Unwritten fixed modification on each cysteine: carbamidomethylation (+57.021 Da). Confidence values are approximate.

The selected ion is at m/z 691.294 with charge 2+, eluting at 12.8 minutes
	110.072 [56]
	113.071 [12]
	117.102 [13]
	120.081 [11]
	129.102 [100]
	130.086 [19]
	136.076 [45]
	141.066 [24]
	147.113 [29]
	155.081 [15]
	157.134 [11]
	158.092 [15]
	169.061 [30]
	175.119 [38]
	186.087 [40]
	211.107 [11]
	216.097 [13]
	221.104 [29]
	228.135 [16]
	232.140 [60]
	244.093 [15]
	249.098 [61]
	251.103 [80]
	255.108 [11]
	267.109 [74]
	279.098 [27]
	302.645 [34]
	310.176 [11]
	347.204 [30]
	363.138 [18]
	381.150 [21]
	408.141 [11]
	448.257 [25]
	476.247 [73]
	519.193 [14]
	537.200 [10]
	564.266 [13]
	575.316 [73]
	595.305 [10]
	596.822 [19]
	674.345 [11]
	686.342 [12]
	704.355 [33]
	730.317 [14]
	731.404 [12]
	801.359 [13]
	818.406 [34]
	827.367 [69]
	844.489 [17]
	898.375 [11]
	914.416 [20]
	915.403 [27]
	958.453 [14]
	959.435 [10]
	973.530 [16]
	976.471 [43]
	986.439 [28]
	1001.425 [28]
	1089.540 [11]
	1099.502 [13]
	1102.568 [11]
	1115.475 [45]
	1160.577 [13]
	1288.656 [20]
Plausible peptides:
  EHNSSPGYYDGR, high, 99%
Elemental formula: C58H80N18O22
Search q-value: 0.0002
Residues the ladder does not order: E1-H2, G7-D10
Ion assignments: 110.07: imm H, 136.08: imm Y, 158.09: y1-NH3, 175.12: y1, 232.14: y2, 249.10: b2-H2O, 267.11: b2, 363.14: b3-H2O, 381.15: b3, 537.20: b5-H2O, 730.32: y6, 827.37: y7, 1001.43: y9, 1115.48: y10

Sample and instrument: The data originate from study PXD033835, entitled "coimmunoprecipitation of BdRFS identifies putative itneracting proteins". The sample derives from Brachypodium distachyon. Conditions of this sample: material: leaf; health: healthy; extract: co-immunoprecipitation eluate, in-gel trypsin digest. Proteolysis was carried out with trypsin. Instrument: Q Exactive HF (fragmentation by HCD).